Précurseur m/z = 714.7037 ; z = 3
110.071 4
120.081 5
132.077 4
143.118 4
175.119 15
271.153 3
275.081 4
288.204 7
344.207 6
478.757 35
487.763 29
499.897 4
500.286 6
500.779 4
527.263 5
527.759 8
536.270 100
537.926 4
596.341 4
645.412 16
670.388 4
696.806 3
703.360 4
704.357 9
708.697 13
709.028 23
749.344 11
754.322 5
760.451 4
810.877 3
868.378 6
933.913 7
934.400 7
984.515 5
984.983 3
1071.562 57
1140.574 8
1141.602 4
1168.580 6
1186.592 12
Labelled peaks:
imm. H: 110.071
imm. F: 120.081
y1: 175.119
b2: 271.153
y2: 288.204
b5(2+): 344.207
b8(2+): 478.757
b9-H2O(2+): 527.263
b9-NH3(2+): 527.759
b9(2+): 536.270
y5: 645.412
p-H2O(3+): 708.697
p-NH3(3+): 709.028
b13(2+): 749.344
y9: 1071.562
y10-H2O: 1168.580
y10: 1186.592
Leading candidate: NRFLRPGDDSSHDLMLLR
Est. probability: 99%
Could also be: n/a
Matched intensity: 70% | Bond coverage: 7 of 17 | From protein: Prostate-specific antigen (KLK3, P07288) | Location: 108-125 | Taxon: Homo sapiens | Neutral mass: 2141.089 Da

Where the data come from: Source organism: Homo sapiens. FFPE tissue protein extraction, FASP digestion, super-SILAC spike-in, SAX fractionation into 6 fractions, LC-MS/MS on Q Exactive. Recorded for this sample: material: FFPE prostate tissue; extract: whole cell protein extract; method: super-SILAC spike-in, SAX fractionation, Q Exactive. Proteolysis: trypsin. Fragmented using HCD.